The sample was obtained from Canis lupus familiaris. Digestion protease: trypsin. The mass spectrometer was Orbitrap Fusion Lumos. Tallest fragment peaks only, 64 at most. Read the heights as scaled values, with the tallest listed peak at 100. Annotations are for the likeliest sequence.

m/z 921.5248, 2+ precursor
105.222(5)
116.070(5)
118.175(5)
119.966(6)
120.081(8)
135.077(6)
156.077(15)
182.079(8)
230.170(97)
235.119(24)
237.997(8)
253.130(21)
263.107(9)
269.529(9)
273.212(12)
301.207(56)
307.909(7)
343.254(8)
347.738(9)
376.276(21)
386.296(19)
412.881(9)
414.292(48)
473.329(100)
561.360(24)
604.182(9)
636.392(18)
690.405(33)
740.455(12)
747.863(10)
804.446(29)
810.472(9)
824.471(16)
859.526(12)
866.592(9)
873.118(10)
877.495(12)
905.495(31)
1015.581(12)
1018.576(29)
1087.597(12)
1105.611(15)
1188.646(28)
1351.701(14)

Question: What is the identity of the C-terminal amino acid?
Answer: Lysine, i.e. K.

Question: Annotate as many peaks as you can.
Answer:
y1 +K[+229.1629]: 376.276
y2 +P: 473.329
y3 +Y: 636.392
y5 +ST: 824.471
b1 +[+229.1629]-A: 301.207
b2 +I: 414.292
b3 +F: 561.360
b4 +E: 690.405
b5 +N: 804.446
b6 +T: 905.495
b7 +L: 1018.576
b8 +S: 1105.611
b8-H2O: 1087.597
b9-H2O: 1188.646
b10-H2O: 1351.701
a1: 273.212
a2: 386.296
a6: 877.495
F immonium: 120.081
cleaved tag: 230.170

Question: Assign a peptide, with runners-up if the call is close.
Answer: [+229.1629]-AIFENTLSTYPK[+229.1629] [99%]